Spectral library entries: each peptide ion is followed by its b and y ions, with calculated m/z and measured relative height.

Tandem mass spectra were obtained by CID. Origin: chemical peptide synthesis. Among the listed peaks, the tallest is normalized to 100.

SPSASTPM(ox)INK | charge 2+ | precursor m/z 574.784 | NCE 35
185.092 [13] = b2+
261.156 [12] = y2+
272.124 [8] = b3+
309.668 [3] = y5++
343.161 [22] = b4+
360.191 [1] = y6++
374.240 [6] = y3+
403.707 [2] = y7++
430.193 [13] = b5+
482.742 [12] = y9++
521.275 [4] = y4+
531.241 [56] = b6+
618.328 [89] = y5+
719.376 [47] = y6+
775.329 [4] = b8+
806.408 [100] = y7+
877.445 [30] = y8+
888.413 [10] = b9+
964.477 [43] = y9+
1002.456 [5] = b10+

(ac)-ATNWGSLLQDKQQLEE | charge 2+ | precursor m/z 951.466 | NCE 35
277.103 [1] = y2+
329.146 [2] = b3+
390.187 [4] = y3+
515.225 [8] = b4+
518.246 [3] = y4+
572.246 [4] = b5+
628.817 [3] = b11++
646.304 [2] = y5+
659.278 [3] = b6+
692.846 [5] = b12++
756.876 [45] = b13++
772.362 [6] = b7+
774.399 [5] = y6+
787.396 [4] = y13++
813.418 [100] = b14++
844.418 [3] = y14++
877.939 [49] = b15++
885.446 [15] = b8+
889.426 [9] = y7+
894.942 [15] = y15++
1013.505 [1] = b9+
1017.485 [9] = y8+
1128.532 [2] = b10+
1130.569 [8] = y9+
1243.653 [1] = y10+
1256.627 [3] = b11+
1330.685 [2] = y11+
1384.686 [9] = b12+
1387.706 [3] = y12+
1512.744 [11] = b13+
1625.828 [12] = b14+

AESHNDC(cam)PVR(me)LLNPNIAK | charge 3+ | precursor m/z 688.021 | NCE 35
218.150 [5] = y2+
331.234 [5] = y3+
407.643 [8] = b7++
425.178 [5] = b4+
441.774 [3] = y8++
526.832 [5] = y9++
539.221 [13] = b5+
542.330 [13] = y5+
590.762 [5] = b10++
624.893 [21] = y11++
647.304 [13] = b11++
654.248 [39] = b6+
656.373 [13] = y6+
703.846 [11] = b12++
704.908 [61] = y12++
760.867 [58] = b13++
762.422 [34] = y13++
769.457 [5] = y7+
809.394 [5] = b14++
814.278 [8] = b7+
819.443 [100] = y14++
866.415 [61] = b15++
882.541 [5] = y8+
887.973 [24] = y15++
911.331 [5] = b8+
922.957 [58] = b16++
931.489 [58] = y16++
958.476 [47] = b17++
1010.400 [3] = b9+
1406.685 [3] = b12+
1520.727 [3] = b13+

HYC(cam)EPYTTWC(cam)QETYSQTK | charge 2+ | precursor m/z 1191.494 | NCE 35
461.160 [4] = b3+
463.251 [9] = y4+
590.203 [36] = b4+
626.314 [6] = y5+
665.790 [11] = y10++
727.362 [9] = y6+
828.316 [5] = b12++
850.319 [22] = b6+
856.405 [9] = y7+
896.896 [12] = y14++
951.367 [31] = b7+
984.463 [14] = y8+
1052.414 [14] = b8+
1067.917 [6] = b16++
1118.441 [3] = b17++
1144.494 [26] = y9+
1238.494 [10] = b9+
1330.573 [23] = y10+
1398.524 [18] = b10+
1431.621 [22] = y11+
1532.669 [15] = y12+
1655.625 [14] = b12+
1756.673 [6] = b13+
1792.785 [100] = y14+
1919.736 [25] = b14+
1921.827 [21] = y15+

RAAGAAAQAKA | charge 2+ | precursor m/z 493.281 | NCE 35
218.150 [8] = y2+
228.146 [3] = b2+
280.164 [1] = y6++
285.161 [5] = b7++
289.187 [4] = y3+
349.191 [9] = b8++
379.711 [1] = y9++
384.709 [9] = b9++
415.230 [53] = y10++
417.246 [4] = y4+
427.241 [6] = b5+
448.757 [27] = b10++
488.283 [14] = y5+
498.278 [4] = b6+
559.320 [5] = y6+
569.315 [16] = b7+
630.357 [1] = y7+
697.374 [52] = b8+
758.416 [1] = y9+
768.411 [100] = b9+

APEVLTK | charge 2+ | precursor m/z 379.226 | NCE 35
147.113 [2] = y1+
169.097 [7] = b2+
248.160 [4] = y2+
298.140 [2] = b3+
343.708 [100] = y6++
361.245 [8] = y3+
397.208 [2] = b4+
460.313 [6] = y4+
510.292 [2] = b5+
589.356 [23] = y5+
611.340 [2] = b6+
686.408 [7] = y6+

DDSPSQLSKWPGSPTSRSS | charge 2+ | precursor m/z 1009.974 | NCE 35
630.237 [1] = b6+
634.315 [9] = y6+
721.348 [3] = y7+
743.321 [5] = b7+
778.369 [6] = y8+
802.905 [1] = y15++
830.353 [4] = b8+
851.431 [16] = y16++
875.422 [100] = y9+
894.947 [46] = y17++
952.461 [35] = y18++
957.453 [5] = b18++
958.448 [4] = b9+
1061.501 [39] = y10+
1144.527 [27] = b10+
1189.596 [8] = y11+
1241.580 [1] = b11+
1276.628 [16] = y12+
1385.633 [2] = b13+
1389.712 [5] = y13+

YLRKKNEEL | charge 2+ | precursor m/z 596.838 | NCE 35
261.145 [1] = y2+
277.155 [3] = b2+
345.227 [2] = b5++
402.248 [2] = b6++
433.256 [8] = b3+
458.764 [4] = y7++
466.769 [27] = b7++
504.230 [5] = y4+
515.306 [4] = y8++
531.291 [100] = b8++
561.351 [13] = b4+
632.325 [7] = y5+
689.446 [16] = b5+
760.420 [7] = y6+
803.489 [5] = b6+
916.521 [5] = y7+
932.531 [7] = b7+

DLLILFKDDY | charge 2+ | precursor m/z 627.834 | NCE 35
182.081 [17] = y1+
229.118 [30] = b2+
297.108 [7] = y2+
342.202 [30] = b3+
412.135 [4] = y3+
422.271 [4] = b7++
455.286 [52] = b4+
457.237 [11] = y7++
479.784 [15] = b8++
537.297 [100] = b9++
540.230 [35] = y4+
568.370 [46] = b5+
570.321 [13] = y9++
687.298 [54] = y5+
715.439 [13] = b6+
800.383 [67] = y6+
843.534 [15] = b7+
913.467 [20] = y7+
1026.551 [22] = y8+
1073.588 [41] = b9+

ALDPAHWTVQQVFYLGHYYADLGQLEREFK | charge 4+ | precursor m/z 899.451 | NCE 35
294.181 [4] = y2+
300.155 [2] = b3+
411.229 [1] = y6++
423.224 [1] = y3+
468.245 [2] = b5+
475.259 [3] = y7++
503.769 [3] = y8++
560.311 [24] = y9++
579.325 [3] = y4+
605.304 [4] = b6+
617.825 [3] = y10++
624.312 [13] = b11++
646.995 [3] = y16+++
653.344 [1] = y11++
655.332 [3] = b17+++
673.846 [14] = b12++
701.350 [8] = y17+++
708.367 [5] = y5+
709.686 [3] = b18+++
734.875 [4] = y12++
747.380 [6] = b13++
750.372 [9] = y18+++
764.041 [2] = b19+++
783.395 [13] = y19+++
787.720 [1] = b20+++
791.383 [6] = b7+
816.407 [11] = y13++
821.452 [13] = y6+
826.081 [8] = y20+++
828.912 [6] = b14++
863.757 [8] = b22+++
868.768 [4] = y21+++
882.764 [8] = b23+++
885.454 [14] = b15++
913.965 [39] = b16++
935.473 [9] = y23+++
949.510 [5] = y7+
963.145 [2] = b25+++
969.989 [37] = y16++
982.494 [3] = b17++
991.500 [12] = b9+
997.499 [21] = y24+++
1006.532 [8] = y8+
1043.186 [10] = y25+++
1051.521 [51] = y17++
1058.193 [2] = b27+++
1064.026 [5] = b18++
1099.216 [25] = y27+++
1101.207 [42] = b28+++
1119.558 [20] = b10+
1125.055 [100] = y18++
1137.558 [16] = y28+++
1145.558 [4] = b19++
1150.230 [12] = b29+++
1174.589 [24] = y19++
1175.253 [19] = y29+++
1181.076 [1] = b20++
1234.643 [2] = y10+
1238.618 [33] = y20++
1247.617 [5] = b11+
1295.132 [3] = b22++
1302.648 [3] = y21++
1305.680 [2] = y11+
1323.642 [2] = b23++
1346.685 [5] = b12+
1387.672 [1] = b24++
1402.706 [3] = y23++
1468.743 [2] = y12+
1493.754 [2] = b13+
1495.745 [3] = y24++
1508.735 [1] = b26++

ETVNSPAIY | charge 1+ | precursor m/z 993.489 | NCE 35
295.165 [3] = y2+
444.209 [1] = b4+
463.255 [61] = y4+
531.241 [7] = b5+
550.287 [12] = y5+
664.330 [23] = y6+
699.331 [11] = b7+
763.398 [8] = y7+
812.415 [100] = b8+
864.446 [1] = y8+

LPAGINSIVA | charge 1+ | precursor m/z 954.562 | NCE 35
339.203 [14] = b4+
452.287 [15] = b5+
566.330 [20] = b6+
616.366 [3] = y6+
653.362 [28] = b7+
673.388 [3] = y7+
744.425 [3] = y8+
766.446 [82] = b8+
841.478 [23] = y9+
865.514 [100] = b9+

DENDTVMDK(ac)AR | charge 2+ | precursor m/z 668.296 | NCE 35
245.077 [9] = b2+
246.156 [13] = y2+
359.120 [15] = b3+
381.202 [1] = y6++
416.262 [18] = y3+
431.726 [5] = y7++
474.147 [20] = b4+
489.240 [4] = y8++
531.289 [39] = y4+
545.721 [4] = b9++
546.261 [28] = y9++
575.194 [27] = b5+
581.240 [8] = b10++
610.782 [13] = y10++
662.329 [100] = y5+
674.263 [5] = b6+
761.397 [40] = y6+
805.303 [18] = b7+
862.445 [29] = y7+
920.330 [7] = b8+
977.472 [14] = y8+
1090.436 [11] = b9+
1091.515 [16] = y9+
1161.473 [18] = b10+